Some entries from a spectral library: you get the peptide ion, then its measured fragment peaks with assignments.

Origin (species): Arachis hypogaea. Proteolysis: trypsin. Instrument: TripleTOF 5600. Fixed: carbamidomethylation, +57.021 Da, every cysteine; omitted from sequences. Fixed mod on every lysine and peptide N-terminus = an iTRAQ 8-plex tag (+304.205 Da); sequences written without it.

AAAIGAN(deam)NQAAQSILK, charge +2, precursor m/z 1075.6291
  141.096=17
  143.102=20
  145.106=26
  201.185=57
  203.186=24
  219.192=39
  221.195=28
  223.206=17
  270.111=18
  272.088=19
  305.209=20 "tag ion"
  376.245=72 "b1"
  385.138=35
  403.157=39
  404.140=21
  447.281=54 "b2"
  447.305=16
  451.318=100 "y1"
  518.318=100 "b3"
  518.341=34
  541.180=43
  543.187=17
  548.364=46
  548.384=26
  549.368=65
  550.386=21
  564.389=29
  564.410=23 "y2"
  631.398=81 "b4"
  631.419=40
  662.412=29
  664.416=17
  688.419=36 "b5"
  707.272=33
  712.935=30
  713.424=30
  759.469=40 "b6"
  764.510=28 "y4"
  873.490=18
  874.477=58
  874.502=43 "b7"
  890.519=19
  891.549=26
  988.541=18 "b8"
  1027.574=21
  1027.588=34
  1027.620=24
  1066.035=28
  1067.104=22 "precursor-NH3 2+"
  1187.627=18 "b10"
  1227.698=17
  1228.756=18
  1258.705=22
  1276.754=43 "y9"
  1276.791=19
  1386.718=22 "b12"
  1391.729=19
  1391.776=24 "y10"
  1422.809=20
  1423.797=28
  1424.845=43
  1424.906=21
  1425.869=17
  1571.896=17
ID confidence: very high